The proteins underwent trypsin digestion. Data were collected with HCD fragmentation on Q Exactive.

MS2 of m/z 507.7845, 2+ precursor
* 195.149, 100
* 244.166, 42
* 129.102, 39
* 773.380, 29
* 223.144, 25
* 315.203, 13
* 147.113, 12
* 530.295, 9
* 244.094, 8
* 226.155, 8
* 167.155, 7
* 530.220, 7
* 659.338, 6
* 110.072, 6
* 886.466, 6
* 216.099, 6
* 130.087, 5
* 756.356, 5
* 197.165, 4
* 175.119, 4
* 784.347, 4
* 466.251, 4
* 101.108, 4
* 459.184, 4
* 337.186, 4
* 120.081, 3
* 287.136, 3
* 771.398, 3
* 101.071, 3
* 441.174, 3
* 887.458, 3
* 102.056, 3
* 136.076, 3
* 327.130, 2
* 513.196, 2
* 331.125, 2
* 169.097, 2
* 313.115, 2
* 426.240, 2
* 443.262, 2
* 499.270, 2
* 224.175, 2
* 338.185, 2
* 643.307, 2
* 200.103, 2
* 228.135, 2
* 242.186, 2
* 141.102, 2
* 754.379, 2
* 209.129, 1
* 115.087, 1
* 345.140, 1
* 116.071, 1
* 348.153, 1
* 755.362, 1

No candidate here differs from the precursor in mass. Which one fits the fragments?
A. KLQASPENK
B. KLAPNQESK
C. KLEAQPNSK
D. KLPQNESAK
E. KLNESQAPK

E fits best.

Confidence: 99%
Fragment annotation: [(101.07, "imm(Q)"), (101.11, "a1"), (102.06, "imm(E)"), (129.10, "y1-H2O"), (130.09, "y1-NH3"), (147.11, "y1"), (224.18, "b2-H2O"), (226.16, "y2-H2O"), (242.19, "b2"), (244.17, "y2"), (287.14, "int. SQA"), (313.12, "int. NES-H2O"), (315.20, "y3"), (327.13, "int. ESQ-H2O"), (331.13, "int. NES"), (345.14, "int. ESQ"), (426.24, "y4-NH3"), (443.26, "y4"), (459.18, "int. NESQ"), (499.27, "precursor-NH3++"), (530.30, "y5"), (659.34, "y6"), (754.38, "b7-NH3"), (755.36, "y7-H2O"), (756.36, "y7-NH3"), (771.40, "b7"), (773.38, "y7"), (886.47, "y8")]